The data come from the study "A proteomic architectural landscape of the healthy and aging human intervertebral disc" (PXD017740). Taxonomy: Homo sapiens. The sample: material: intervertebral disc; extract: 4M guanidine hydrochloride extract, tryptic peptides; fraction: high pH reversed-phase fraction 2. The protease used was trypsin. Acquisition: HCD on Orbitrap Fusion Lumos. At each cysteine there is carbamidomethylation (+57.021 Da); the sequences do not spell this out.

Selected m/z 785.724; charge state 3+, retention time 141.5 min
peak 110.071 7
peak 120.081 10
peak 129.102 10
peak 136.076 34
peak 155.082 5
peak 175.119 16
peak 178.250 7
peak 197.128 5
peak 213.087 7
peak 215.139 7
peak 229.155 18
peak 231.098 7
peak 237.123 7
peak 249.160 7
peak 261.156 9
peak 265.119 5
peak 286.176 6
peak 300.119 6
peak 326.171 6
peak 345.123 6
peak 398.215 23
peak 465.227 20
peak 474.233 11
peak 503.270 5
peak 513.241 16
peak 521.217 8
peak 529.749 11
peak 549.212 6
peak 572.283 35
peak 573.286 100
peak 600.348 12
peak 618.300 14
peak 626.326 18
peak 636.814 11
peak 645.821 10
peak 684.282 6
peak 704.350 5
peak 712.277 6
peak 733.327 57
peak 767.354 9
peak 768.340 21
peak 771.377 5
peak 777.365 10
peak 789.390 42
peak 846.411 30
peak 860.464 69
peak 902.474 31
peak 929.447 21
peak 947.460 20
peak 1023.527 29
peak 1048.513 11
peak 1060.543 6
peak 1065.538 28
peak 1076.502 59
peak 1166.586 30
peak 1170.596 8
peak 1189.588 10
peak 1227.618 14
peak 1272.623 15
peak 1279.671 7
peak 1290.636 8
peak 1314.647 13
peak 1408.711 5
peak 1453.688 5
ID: RAGAFDDLTELTYLYLDHNK (99%)
Chemical formula: C106H159N27O34 | Intensity explained: 59% | Source protein: Chondroadherin (CHAD, O15335) | Protein positions: 115-134 | Order taken from the database: R1-F5, N19-K20
Fragment annotation: 1076.502 b(10), 733.327 b(7), 789.390 y(6), 136.076 immonium Y, 902.474 y(7), 846.411 b(8), 1166.586 y(9), 1065.538 y(8), 398.215 y(3), 929.447 b(9)-H2O, 947.460 b(9), 465.227 b(9)-H2O 2+, 626.326 y(5), 513.241 y(4), 1272.623 b(12)-H2O, 618.300 b(6), 1048.513 y(8)-NH3, 636.814 b(12)-H2O 2+, 529.749 b(10)-H2O 2+, 474.233 b(9) 2+, 1189.588 b(11), 120.081 immonium F, 645.821 b(12) 2+, 129.102 y(1)-H2O, 261.156 y(2), 1290.636 b(12), 1279.671 y(10), 213.087 int. TE-H2O, 110.071 immonium H, 231.098 int. TE, 237.123 int. TY-CO, 215.139 int. LT, 197.128 int. LT-H2O, 1453.688 b(13), 503.270 b(5), 771.377 y(6)-H2O, 265.119 int. TY, 1408.711 y(11)